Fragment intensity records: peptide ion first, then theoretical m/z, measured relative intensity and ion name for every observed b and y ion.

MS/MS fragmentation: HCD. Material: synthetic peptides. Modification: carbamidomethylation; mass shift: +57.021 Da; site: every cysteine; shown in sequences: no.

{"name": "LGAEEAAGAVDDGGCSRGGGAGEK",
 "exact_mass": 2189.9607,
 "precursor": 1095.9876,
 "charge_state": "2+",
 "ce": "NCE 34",
 "mz_values": [171.113, 242.150, 333.177, 371.193, 571.272, 770.368, 775.337, 810.855, 846.374, 975.416, 978.442, 1035.464, 1092.485, 1207.512, 1322.539, 1421.607, 1492.645, 1549.666, 1620.703, 1691.740],
 "intensity_values": [18, 18, 13, 19, 18, 12, 12, 23, 22, 12, 9, 10, 100, 63, 50, 56, 33, 85, 40, 13],
 "assignment": ["b2+", "b3+", "y3+", "b4+", "b6+", "b9+", "y17++", "y18++", "y19++", "y21++", "y10+", "y11+", "y12+", "y13+", "y14+", "y15+", "y16+", "y17+", "y18+", "y19+"]}

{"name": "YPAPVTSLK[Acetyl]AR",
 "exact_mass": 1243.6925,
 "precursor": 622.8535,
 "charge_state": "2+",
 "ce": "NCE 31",
 "mz_values": [175.119, 261.123, 332.160, 416.262, 429.213, 457.277, 492.795, 500.279, 528.282, 529.346, 541.322, 616.378, 717.425, 816.494, 913.547, 984.584, 1081.636],
 "intensity_values": [2, 39, 22, 4, 1, 52, 8, 2, 2, 4, 13, 12, 38, 14, 100, 43, 5],
 "assignment": ["y1+", "b2+", "b3+", "y3+", "b4+", "y8++", "y9++", "b9++", "b5+", "y4+", "y10++", "y5+", "y6+", "y7+", "y8+", "y9+", "y10+"]}

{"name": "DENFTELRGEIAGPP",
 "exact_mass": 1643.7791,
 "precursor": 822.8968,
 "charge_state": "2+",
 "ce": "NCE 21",
 "mz_values": [116.071, 213.123, 270.145, 341.182, 359.120, 454.266, 506.188, 640.330, 688.328, 716.839, 765.383, 796.431, 1139.605, 1191.528, 1304.612, 1375.649, 1432.670],
 "intensity_values": [4, 100, 49, 17, 4, 6, 9, 6, 4, 9, 17, 13, 17, 6, 17, 28, 38],
 "assignment": ["y1+", "y2+", "y3+", "y4+", "b3+", "y5+", "b4+", "y7+", "b12++", "b13++", "y14++", "y8+", "y11+", "b10+", "b11+", "b12+", "b13+"]}

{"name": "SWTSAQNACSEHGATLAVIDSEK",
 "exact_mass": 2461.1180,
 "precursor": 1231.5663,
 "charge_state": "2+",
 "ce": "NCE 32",
 "mz_values": [147.113, 274.119, 276.155, 363.187, 375.166, 478.214, 533.235, 591.298, 661.294, 690.367, 761.404, 775.337, 846.374, 874.488, 886.886, 901.423, 936.421, 965.452, 975.536, 1000.971, 1044.487, 1046.573, 1095.011, 1103.594, 1240.653, 1359.538, 1369.696, 1416.560, 1456.728, 1487.597, 1616.758, 1687.796, 1701.729, 1772.766, 1801.839, 1871.834],
 "intensity_values": [19, 42, 12, 82, 18, 100, 14, 99, 8, 51, 42, 8, 12, 16, 13, 16, 8, 12, 24, 31, 28, 15, 42, 70, 45, 22, 10, 14, 23, 23, 26, 28, 14, 17, 23, 22],
 "assignment": ["y1+", "b2+", "y2+", "y3+", "b3+", "y4+", "b5+", "y5+", "b6+", "y6+", "y7+", "b7+", "b8+", "y8+", "b17++", "y17++", "b18++", "y18++", "y9+", "y19++", "y20++", "y10+", "y21++", "y11+", "y12+", "b12+", "y13+", "b13+", "y14+", "b14+", "y15+", "y16+", "b16+", "b17+", "y17+", "b18+"]}

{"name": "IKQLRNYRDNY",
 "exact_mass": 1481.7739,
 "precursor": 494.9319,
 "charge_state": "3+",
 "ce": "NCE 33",
 "mz_values": [182.081, 242.186, 370.245, 500.733, 557.275, 594.336, 621.305, 651.357, 685.352, 844.358],
 "intensity_values": [2, 2, 1, 2, 10, 2, 85, 3, 100, 1],
 "assignment": ["y1+", "b2+", "b3+", "y7++", "y8++", "b9++", "y9++", "b10++", "y10++", "y6+"]}

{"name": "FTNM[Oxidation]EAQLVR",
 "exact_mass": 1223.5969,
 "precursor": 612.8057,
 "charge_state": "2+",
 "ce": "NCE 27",
 "mz_values": [175.119, 249.123, 274.187, 363.166, 387.271, 431.726, 488.748, 510.202, 515.330, 539.271, 586.367, 639.244, 710.281, 715.410, 838.340, 862.445, 951.424, 976.488, 1050.492, 1077.536],
 "intensity_values": [51, 41, 33, 15, 34, 15, 88, 14, 50, 48, 91, 8, 6, 96, 6, 57, 8, 100, 6, 16],
 "assignment": ["y1+", "b2+", "y2+", "b3+", "y3+", "y7++", "y8++", "b4+", "y4+", "y9++", "y5+", "b5+", "b6+", "y6+", "b7+", "y7+", "b8+", "y8+", "b9+", "y9+"]}

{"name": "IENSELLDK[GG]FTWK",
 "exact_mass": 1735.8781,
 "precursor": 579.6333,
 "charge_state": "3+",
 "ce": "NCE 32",
 "mz_values": [147.113, 243.134, 333.192, 357.177, 412.227, 434.240, 444.209, 526.282, 573.251, 581.308, 582.824, 647.346, 686.336, 690.862, 747.883, 812.404, 823.446, 938.473, 1051.557, 1164.641, 1293.684, 1380.716],
 "intensity_values": [31, 53, 33, 6, 6, 34, 20, 15, 23, 40, 9, 5, 9, 16, 5, 11, 34, 100, 70, 40, 8, 9],
 "assignment": ["y1+", "b2+", "y2+", "b3+", "y5++", "y3+", "b4+", "y7++", "b5+", "y4+", "y8++", "y9++", "b6+", "y10++", "y11++", "y12++", "y5+", "y6+", "y7+", "y8+", "y9+", "y10+"]}

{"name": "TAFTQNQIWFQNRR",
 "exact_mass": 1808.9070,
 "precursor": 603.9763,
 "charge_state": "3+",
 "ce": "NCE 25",
 "mz_values": [173.092, 320.160, 421.208, 453.738, 510.280, 574.310, 631.331, 695.360, 745.884, 819.418, 854.937],
 "intensity_values": [24, 4, 1, 2, 1, 3, 14, 26, 57, 100, 9],
 "assignment": ["b2+", "b3+", "b4+", "y6++", "y7++", "y8++", "y9++", "y10++", "y11++", "y12++", "y13++"]}

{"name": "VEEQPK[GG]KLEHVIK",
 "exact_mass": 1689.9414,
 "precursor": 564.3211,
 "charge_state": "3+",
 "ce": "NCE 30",
 "mz_values": [147.113, 229.118, 260.197, 358.161, 359.265, 433.777, 486.219, 496.324, 554.846, 603.372, 625.367, 666.849, 716.383, 731.922, 738.451, 772.925, 796.444, 866.546, 1108.684, 1205.736, 1332.691],
 "intensity_values": [11, 39, 15, 5, 4, 1, 3, 7, 2, 100, 5, 8, 4, 62, 7, 3, 72, 5, 2, 11, 1],
 "assignment": ["y1+", "b2+", "y2+", "b3+", "y3+", "y7++", "b4+", "y4+", "y8++", "y9++", "y5+", "b10++", "b11++", "y11++", "y6+", "b12++", "y12++", "y7+", "y8+", "y9+", "b10+"]}

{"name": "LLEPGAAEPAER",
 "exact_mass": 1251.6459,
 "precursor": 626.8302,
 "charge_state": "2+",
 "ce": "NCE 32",
 "mz_values": [175.119, 227.175, 356.218, 449.225, 472.251, 601.294, 672.331, 743.368, 800.390, 897.442, 1026.485, 1139.569],
 "intensity_values": [6, 45, 7, 85, 44, 18, 26, 11, 27, 100, 12, 1],
 "assignment": ["y1+", "b2+", "b3+", "y9++", "y4+", "y5+", "y6+", "y7+", "y8+", "y9+", "y10+", "y11+"]}

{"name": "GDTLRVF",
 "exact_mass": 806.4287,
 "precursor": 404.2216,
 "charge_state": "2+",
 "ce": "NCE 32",
 "mz_values": [166.086, 173.056, 265.155, 274.103, 421.256, 534.340, 543.289, 635.388],
 "intensity_values": [34, 20, 6, 10, 83, 100, 21, 89],
 "assignment": ["y1+", "b2+", "y2+", "b3+", "y3+", "y4+", "b5+", "y5+"]}

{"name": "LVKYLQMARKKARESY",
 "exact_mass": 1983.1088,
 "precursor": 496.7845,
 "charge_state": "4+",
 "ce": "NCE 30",
 "mz_values": [182.081, 213.160, 269.113, 373.234, 494.273, 504.318, 519.296, 548.628, 554.815, 591.326, 616.371, 617.402, 620.335, 624.349, 684.364, 740.906, 745.461, 822.438, 886.485],
 "intensity_values": [26, 9, 1, 2, 3, 3, 2, 12, 12, 100, 1, 1, 33, 49, 17, 20, 1, 37, 1],
 "assignment": ["y1+", "b2+", "y2+", "b6++", "y12+++", "b4+", "y8++", "y13+++", "y9++", "y14+++", "b10++", "b5+", "y10++", "y15+++", "y11++", "y12++", "b6+", "y13++", "y14++"]}